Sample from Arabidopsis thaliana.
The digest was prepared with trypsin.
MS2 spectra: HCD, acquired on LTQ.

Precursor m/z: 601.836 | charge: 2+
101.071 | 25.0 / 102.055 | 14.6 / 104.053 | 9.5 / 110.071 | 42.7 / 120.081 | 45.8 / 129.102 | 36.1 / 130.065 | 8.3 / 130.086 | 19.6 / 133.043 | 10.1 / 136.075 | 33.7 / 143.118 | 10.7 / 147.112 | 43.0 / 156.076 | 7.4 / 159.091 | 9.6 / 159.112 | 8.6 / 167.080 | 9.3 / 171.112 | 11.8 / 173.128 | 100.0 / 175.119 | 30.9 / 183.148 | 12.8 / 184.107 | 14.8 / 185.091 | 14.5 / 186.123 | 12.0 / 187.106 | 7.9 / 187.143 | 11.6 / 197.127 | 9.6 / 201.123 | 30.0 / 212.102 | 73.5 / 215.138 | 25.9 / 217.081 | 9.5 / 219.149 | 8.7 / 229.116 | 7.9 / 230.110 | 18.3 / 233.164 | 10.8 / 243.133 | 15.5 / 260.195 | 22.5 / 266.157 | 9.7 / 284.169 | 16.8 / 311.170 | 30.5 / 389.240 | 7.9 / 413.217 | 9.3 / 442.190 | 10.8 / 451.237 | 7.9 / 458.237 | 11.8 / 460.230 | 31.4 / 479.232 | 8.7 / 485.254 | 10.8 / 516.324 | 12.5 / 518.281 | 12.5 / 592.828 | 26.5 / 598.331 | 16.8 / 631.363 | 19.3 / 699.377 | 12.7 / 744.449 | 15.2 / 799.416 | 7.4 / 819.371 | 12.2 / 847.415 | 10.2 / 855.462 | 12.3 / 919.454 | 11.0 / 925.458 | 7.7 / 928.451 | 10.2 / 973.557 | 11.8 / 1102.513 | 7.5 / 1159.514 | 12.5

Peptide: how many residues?
Peptide length = 10 residues.

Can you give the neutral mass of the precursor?
Neutral mass: 1201.657 Da; formula: (m/z − 1.00728) × 2.

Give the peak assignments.
a1 101.071; imm E 102.055; y1-H2O 129.102; y1-NH3 130.086; y1 147.112; b2-H2O 212.102; b2 230.110; y2 260.195; y3 389.240; b4-NH3 442.190; y4 518.281; p-H2O^2+ 592.828; y5 631.363; y6 744.449; b8-H2O 925.458; y8 973.557

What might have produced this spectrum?
QTTQLLEELK
Estimated confidence: 99%

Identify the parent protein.
DENN domain and WD repeat-containing protein SCD1 (SCD1, Q8RXA7), residues 927 to 936; number of other genes with the same peptide: 1.